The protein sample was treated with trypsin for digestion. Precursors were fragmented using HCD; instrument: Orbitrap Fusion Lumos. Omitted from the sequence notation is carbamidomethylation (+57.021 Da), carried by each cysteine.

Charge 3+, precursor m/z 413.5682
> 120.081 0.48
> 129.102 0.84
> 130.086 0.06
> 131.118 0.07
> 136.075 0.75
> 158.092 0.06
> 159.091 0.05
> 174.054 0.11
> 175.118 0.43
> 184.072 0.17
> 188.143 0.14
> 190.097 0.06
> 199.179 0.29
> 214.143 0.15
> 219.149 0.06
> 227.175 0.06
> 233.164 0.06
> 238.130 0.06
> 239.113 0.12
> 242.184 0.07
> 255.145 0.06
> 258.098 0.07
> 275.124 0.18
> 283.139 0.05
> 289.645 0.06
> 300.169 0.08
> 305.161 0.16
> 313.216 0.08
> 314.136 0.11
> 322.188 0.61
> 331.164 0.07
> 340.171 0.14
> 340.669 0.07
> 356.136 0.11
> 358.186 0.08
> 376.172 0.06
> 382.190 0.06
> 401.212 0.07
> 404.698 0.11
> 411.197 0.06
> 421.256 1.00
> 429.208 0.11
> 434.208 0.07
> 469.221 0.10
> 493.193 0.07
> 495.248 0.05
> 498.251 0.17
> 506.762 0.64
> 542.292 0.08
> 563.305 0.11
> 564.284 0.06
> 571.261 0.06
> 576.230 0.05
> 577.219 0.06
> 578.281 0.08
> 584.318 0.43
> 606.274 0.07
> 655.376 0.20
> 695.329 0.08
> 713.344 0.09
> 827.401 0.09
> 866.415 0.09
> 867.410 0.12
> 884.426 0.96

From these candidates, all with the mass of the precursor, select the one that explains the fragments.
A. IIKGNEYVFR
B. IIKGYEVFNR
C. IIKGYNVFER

A. The number of matched b and y ions is 10 for A, 6 for B and 6 for C.

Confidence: 0.99
Marked peaks: 175.118 is y1 | 322.188 is y2 | 421.256 is y3 | 584.318 is y4 | 827.401 is y6 | 884.426 is y7 | 506.762 is y8^2 | 563.305 is y9^2 | 227.175 is b2 | 655.376 is b6 | 158.092 is y1-NH3 | 305.161 is y2-NH3 | 866.415 is y7-H2O | 434.208 is y7-NH3^2 | 498.251 is y8-NH3^2 | 401.212 is b7-NH3^2 | 199.179 is a2 | 242.184 is internal-IK | 300.169 is internal-KGN | 429.208 is internal-KGNE | 120.081 is immonium F | 136.075 is immonium Y